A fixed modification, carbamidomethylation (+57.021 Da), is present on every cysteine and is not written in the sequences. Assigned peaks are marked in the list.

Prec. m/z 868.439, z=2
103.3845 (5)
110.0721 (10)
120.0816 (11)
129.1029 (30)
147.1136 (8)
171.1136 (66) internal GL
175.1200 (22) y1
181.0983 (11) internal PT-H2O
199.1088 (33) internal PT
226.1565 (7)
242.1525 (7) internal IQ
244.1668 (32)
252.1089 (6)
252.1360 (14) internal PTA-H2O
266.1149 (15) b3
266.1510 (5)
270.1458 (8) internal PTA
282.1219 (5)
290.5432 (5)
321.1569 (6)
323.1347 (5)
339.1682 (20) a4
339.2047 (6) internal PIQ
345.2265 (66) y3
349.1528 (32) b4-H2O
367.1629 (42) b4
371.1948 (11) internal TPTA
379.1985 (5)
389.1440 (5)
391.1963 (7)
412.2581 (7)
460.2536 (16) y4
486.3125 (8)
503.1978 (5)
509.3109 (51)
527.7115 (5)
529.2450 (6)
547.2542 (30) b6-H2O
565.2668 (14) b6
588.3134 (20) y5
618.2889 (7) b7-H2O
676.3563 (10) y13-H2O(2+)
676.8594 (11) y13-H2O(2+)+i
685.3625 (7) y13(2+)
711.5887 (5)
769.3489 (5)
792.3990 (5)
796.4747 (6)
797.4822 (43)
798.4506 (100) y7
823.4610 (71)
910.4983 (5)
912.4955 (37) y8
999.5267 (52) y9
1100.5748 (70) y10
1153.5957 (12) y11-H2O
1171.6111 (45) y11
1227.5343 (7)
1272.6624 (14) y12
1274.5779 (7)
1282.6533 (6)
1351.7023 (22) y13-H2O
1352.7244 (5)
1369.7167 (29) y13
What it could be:
- (pyro)-QGPTPTATSNPIQDGLR	0.99
PTMs: cyclisation to pyroglutamate on the N-terminus; Elemental formula: C73H118N22O27; Matched intensity: 68%; Cleavages seen: 12 of 16; Protein match: Xin actin-binding repeat-containing protein 1 (XIRP1, Q702N8); Organism: Homo sapiens

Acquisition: The sample was prepared from Homo sapiens. The sample: clinical group: histologically normal; time: adult; material: heart; extract: basic reversed-phase peptide fractionation; method: basic reversed-phase fractionation, LTQ Orbitrap Velos; fraction: 15. Digestion protease: trypsin. The fragments were produced by HCD.